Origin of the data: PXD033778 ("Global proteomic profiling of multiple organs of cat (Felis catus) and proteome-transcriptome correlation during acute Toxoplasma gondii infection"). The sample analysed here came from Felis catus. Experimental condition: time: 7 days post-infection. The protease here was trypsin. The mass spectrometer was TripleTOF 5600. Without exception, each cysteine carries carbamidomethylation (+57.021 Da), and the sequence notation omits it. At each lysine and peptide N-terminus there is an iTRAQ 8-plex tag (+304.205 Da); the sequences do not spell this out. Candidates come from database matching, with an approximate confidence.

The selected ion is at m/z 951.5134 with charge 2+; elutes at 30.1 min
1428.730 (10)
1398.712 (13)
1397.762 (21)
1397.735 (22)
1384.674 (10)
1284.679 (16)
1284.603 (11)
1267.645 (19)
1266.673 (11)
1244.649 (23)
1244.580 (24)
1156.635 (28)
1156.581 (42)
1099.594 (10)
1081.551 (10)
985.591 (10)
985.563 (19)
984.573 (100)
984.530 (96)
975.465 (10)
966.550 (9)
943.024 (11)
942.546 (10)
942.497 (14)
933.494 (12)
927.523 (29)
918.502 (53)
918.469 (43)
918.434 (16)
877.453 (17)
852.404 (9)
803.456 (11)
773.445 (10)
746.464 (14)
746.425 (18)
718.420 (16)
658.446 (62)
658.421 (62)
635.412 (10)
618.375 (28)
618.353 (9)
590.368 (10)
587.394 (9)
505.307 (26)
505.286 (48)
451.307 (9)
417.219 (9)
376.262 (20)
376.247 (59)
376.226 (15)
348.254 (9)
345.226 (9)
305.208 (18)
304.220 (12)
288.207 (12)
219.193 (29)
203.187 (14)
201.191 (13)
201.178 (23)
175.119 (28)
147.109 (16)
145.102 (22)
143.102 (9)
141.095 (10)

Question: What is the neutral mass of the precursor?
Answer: Multiplying (m/z − 1.00728) by 2 gives a neutral mass of 1901.012 Da.

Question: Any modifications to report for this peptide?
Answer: No reportable modification.

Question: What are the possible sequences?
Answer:
1. AELQGDGPGDASLVLR (0.99)

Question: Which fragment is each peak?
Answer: 175.119 = y_1 | 288.207 = y_2 | 348.254 = a_1 | 376.247 = b_1 | 505.286 = b_2 | 587.394 = y_5 | 618.375 = b_3 | 658.421 = y_6 | 746.425 = b_4 | 773.445 = y_7 | 803.456 = b_5 | 918.469 = b_6 | 927.523 = y_9 | 942.497 = precursor-H2O^2+ | 966.550 = y_10-H2O | 984.530 = y_10 | 1081.551 = y_11-H2O | 1099.594 = y_11 | 1156.581 = y_12 | 1267.645 = y_13-NH3 | 1284.679 = y_13 | 1384.674 = b_12-H2O | 1397.735 = y_14

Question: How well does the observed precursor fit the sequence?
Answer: The calculated m/z comes out at 951.5153, for an error of -2.0 ppm.

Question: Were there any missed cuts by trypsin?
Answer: Zero missed sites.

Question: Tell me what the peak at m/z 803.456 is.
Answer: The ion b_5 gives the peak at m/z 803.456; it corresponds to the first 5 residues (AELQG), charge 1+.

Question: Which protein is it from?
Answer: Hyaluronan and proteoglycan link protein 4 (HAPLN4, A0ABI8ASM7), residues 116 to 131.